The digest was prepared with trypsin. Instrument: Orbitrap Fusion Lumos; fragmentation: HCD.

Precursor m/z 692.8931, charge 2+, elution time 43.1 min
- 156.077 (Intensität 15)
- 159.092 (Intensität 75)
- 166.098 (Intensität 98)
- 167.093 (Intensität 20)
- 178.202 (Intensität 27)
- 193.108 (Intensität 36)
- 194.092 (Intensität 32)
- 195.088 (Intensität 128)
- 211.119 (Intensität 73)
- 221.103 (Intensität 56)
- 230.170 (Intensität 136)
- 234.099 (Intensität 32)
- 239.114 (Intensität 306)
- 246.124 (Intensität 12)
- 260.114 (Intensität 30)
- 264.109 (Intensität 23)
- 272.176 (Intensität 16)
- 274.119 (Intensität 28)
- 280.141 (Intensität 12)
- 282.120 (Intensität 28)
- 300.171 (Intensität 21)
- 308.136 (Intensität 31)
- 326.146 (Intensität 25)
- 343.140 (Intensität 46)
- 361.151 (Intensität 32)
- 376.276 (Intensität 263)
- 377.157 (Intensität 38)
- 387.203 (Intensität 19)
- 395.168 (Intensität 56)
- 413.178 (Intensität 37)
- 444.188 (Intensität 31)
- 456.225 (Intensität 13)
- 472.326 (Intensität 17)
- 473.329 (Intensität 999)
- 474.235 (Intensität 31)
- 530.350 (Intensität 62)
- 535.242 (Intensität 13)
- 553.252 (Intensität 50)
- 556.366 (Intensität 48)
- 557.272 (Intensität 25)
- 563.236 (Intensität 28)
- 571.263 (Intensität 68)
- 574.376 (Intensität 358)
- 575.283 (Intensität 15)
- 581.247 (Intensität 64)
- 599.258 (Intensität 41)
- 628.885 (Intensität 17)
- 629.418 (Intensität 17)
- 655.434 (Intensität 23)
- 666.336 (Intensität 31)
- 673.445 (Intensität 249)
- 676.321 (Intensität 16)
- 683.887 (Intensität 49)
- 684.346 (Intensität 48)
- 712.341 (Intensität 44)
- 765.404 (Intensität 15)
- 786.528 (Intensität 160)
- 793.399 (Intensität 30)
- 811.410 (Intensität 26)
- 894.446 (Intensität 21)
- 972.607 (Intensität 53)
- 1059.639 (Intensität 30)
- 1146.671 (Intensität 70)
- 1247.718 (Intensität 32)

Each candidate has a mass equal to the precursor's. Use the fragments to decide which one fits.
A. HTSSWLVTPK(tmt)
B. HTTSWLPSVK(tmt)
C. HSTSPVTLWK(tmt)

A (HTSSWLVTPK(tmt)).

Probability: 0.99
Identified fragments: 376.276: y1+; 473.329: y2+; 574.376: y3+; 673.445: y4+; 786.528: y5+; 972.607: y6+; 1059.639: y7+; 1146.671: y8+; 1247.718: y9+; 239.114: b2+; 326.146: b3+; 413.178: b4+; 599.258: b5+; 712.341: b6+; 811.410: b7+; 556.366: y3-H2O+; 655.434: y4-H2O+; 221.103: b2-H2O+; 308.136: b3-H2O+; 395.168: b4-H2O+; 581.247: b5-H2O+; 793.399: b7-H2O+; 894.446: b8-H2O+; 211.119: a2+; 571.263: a5+; 684.346: a6+; 683.887: parent-H2O++; 246.124: int. SW-CO; 272.176: int. WL-CO; 274.119: int. SW; 300.171: int. WL; 343.140: int. SSW-H2O; 361.151: int. SSW; 387.203: int. SWL; 474.235: int. SSWL; 159.092: imm. W; 230.170: tag ion